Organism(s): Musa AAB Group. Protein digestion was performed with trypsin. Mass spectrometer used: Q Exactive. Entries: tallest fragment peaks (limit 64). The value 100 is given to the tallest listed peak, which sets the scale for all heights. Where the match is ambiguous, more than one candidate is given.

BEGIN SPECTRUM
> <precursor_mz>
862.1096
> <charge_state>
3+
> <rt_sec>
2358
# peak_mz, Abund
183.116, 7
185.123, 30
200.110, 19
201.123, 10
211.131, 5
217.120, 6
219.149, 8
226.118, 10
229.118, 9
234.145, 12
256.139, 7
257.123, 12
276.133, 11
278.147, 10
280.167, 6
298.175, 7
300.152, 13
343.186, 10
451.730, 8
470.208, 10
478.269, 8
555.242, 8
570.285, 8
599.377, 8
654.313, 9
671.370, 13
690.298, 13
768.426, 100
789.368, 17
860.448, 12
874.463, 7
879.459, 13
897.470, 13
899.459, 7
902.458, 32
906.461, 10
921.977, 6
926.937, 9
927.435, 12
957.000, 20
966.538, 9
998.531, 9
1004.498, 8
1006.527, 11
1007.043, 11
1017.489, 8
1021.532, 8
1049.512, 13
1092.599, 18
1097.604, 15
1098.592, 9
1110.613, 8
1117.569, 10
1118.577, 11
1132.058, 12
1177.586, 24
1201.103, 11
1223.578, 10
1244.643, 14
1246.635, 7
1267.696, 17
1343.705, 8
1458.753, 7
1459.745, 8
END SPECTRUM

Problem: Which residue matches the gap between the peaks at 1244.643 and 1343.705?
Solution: Gap: 99.062 | Match: valine (V) | Residue mass: 99.068

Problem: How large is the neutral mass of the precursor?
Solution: It comes to 2583.307 Da, via (m/z − 1.00728) × 3.

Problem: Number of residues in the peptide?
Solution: Length: 25 residues.

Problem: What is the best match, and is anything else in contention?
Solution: ALDDGTVAQAALDVFTVEPPPKDSK, very strong

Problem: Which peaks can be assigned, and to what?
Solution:
- y_2, 234.145
- y_6, 671.370
- y_7, 768.426
- y_8, 897.470
- y_10, 1097.604
- y_11, 1244.643
- y_12, 1343.705
- y_13, 1458.753
- y_18++, 957.000
- y_19++, 1006.527
- b_3, 300.152
- b_22++, 1118.577
- y_2-NH3, 217.120
- y_8-H2O, 879.459
- b_6-H2O, 555.242
- b_7-H2O, 654.313
- b_13-H2O, 1223.578
- y_13 iso1, 1459.745
Probable co-eluting peptide: FRC(cam)PEVLFQPSLIGMEAAGIHETTYNSIMK (4+, m/z 860.68): y_4 478.269, b_5 690.298, b_6 789.368, b_7 902.458, b_9 1177.586